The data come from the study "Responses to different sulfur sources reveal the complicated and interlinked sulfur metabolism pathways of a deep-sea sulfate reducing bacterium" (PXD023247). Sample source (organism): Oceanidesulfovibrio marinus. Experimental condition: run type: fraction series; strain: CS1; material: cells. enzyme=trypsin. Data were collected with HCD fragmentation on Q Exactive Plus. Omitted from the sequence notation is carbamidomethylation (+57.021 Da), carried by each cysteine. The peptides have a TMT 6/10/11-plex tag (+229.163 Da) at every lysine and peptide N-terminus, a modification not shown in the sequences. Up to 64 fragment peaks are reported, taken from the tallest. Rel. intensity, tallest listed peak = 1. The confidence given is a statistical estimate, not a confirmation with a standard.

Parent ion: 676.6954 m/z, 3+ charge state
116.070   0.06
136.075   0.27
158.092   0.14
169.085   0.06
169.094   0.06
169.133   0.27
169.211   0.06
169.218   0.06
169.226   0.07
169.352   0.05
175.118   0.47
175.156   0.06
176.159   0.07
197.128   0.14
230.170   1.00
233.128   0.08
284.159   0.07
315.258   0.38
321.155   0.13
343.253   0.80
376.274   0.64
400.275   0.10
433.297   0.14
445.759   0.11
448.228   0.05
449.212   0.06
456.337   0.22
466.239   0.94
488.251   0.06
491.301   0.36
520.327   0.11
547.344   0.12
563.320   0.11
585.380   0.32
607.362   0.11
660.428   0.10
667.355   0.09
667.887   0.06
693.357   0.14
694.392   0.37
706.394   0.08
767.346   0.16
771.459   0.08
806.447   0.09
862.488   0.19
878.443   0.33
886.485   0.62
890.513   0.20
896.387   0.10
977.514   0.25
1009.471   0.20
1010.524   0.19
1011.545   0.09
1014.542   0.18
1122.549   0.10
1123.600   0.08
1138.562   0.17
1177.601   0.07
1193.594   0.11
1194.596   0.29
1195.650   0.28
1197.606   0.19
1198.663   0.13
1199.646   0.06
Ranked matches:
- FTLDGDPYPVSSSGK, probability 99%
Formula: C86[13C]8H144N18[15N]2O29
Theoretical neutral mass: 2027.0617 Da
Error: +1.3 ppm
Intensity explained: 28%
Cleavages seen: 8 of 14
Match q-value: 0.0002
Observed mass: 2027.064 Da
Order taken from the database: F1-D4, G5-D6, P7-Y8, P9-V10
Annotation:
ion	m/z
immonium Y	136.075
tag ion	230.170
y1	376.274
y2	433.297
y7^2	445.759
y3	520.327
y4	607.362
y5	694.392
b4	706.394
b6	878.443
y7	890.513
b8	1138.562
Apparently also in the isolation window: LIEWDQYR, charge 2, m/z 676.36; its peaks: y1 175.118, b2 456.337, y3 466.239, b3 585.380, y5 767.346, b4 771.459, b5 886.485, y6 896.387, y7 1009.471, b6 1014.542, b7 1177.601